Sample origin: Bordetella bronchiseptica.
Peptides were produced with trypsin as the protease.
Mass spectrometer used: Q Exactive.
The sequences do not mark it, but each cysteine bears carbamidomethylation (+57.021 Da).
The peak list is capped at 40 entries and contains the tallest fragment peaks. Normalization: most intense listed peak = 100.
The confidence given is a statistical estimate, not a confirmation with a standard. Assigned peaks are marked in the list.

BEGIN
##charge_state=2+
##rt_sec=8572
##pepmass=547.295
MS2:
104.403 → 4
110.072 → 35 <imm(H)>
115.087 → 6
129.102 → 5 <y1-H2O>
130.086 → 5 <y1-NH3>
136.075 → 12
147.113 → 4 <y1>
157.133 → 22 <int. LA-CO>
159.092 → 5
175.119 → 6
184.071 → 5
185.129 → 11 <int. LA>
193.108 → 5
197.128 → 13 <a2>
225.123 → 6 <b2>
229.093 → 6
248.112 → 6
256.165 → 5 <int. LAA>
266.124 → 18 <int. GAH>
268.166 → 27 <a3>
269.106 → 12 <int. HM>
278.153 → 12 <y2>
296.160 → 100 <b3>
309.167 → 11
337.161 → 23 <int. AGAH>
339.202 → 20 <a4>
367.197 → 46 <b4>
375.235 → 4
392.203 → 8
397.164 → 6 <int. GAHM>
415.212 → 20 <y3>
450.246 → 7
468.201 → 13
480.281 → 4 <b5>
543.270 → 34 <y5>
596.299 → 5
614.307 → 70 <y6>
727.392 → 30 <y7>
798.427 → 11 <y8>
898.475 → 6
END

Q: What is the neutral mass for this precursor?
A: Take the m/z, subtract 1.00728, multiply what remains by 2, and you get 1092.575 Da.

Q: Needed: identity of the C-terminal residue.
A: It is lysine (K).

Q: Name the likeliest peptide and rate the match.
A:
1. [Gln->pyro-Glu]-QLAALAGAHMK (confidence 99%)

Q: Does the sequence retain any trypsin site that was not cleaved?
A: It has none.

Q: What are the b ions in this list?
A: b2, b3, b4 and b5.

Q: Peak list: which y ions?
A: y1, y2, y3, y5, y6, y7 and y8.